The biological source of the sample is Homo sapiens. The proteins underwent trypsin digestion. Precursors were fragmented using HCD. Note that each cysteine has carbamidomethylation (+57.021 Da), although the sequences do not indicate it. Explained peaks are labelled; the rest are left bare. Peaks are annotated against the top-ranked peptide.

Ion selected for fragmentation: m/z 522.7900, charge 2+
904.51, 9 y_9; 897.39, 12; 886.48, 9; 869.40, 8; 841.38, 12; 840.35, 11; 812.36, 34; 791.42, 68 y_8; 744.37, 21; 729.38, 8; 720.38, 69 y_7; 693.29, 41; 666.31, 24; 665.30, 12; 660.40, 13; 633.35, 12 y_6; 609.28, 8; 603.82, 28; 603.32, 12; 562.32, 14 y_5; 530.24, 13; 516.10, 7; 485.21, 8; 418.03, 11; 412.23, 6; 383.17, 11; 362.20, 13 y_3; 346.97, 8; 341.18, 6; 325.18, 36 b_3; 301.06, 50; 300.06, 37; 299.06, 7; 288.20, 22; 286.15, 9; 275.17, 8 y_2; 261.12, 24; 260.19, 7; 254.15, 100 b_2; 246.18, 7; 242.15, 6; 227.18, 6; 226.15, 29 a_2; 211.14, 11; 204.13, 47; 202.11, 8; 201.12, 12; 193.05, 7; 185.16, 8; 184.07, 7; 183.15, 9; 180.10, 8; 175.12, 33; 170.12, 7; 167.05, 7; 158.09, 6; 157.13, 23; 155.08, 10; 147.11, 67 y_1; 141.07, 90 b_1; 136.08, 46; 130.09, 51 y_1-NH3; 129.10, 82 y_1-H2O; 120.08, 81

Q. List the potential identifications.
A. [+43.0058]-PLASASISQK
Estimated confidence: very likely, 90%
Other possibilities: none close

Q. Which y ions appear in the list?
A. y1, y2, y3, y5, y6, y7, y8 and y9.

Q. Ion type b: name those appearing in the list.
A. b1, b2 and b3.

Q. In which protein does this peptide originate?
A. Tyrosine-protein phosphatase non-receptor type 23 (PTPN23, Q9H3S7), residues 1468 to 1477.

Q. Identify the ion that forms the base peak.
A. Ion: b_2. m/z: 254.15. Corresponds to the first 2 residues (PL), charge 1+.